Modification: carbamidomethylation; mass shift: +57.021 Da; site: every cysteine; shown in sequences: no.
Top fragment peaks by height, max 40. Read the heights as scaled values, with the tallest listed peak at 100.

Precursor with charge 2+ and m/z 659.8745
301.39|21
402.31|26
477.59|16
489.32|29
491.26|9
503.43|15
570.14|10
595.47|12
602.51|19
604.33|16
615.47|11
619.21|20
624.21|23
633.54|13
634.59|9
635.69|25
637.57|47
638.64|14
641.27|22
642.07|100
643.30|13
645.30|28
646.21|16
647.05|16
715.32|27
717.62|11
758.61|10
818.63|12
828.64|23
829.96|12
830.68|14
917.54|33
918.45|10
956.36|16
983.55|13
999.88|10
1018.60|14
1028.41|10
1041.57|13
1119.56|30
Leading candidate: AQYQIILSTPGK, probability 99%
Calculated monoisotopic mass: 1317.7293 Da; Intensity explained: 36%; Bond coverage: 7 of 11; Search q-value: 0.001; Protein's organism: Trypanosoma brucei; Precursor neutral mass: 1317.734 Da; Order not shown by the fragments: A1-Q2, Y3-Q4, P10-K12
Assignments: {"y3": 301.39, "y4": 402.31, "y5": 489.32, "y6": 602.51, "y7": 715.32, "y8": 828.64, "y10": 1119.56, "b4": 491.26, "b5": 604.33, "b6": 717.62, "b7": 830.68, "b8": 917.54, "b9": 1018.60, "b8 13C": 918.45}

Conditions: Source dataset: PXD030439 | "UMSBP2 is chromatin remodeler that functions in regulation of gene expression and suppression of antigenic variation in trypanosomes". Derived from Trypanosoma brucei. Proteolysis was carried out with trypsin. Instrument = LTQ Orbitrap; fragmentation = CID. Expect fragment mass errors of up to 0.5 m/z.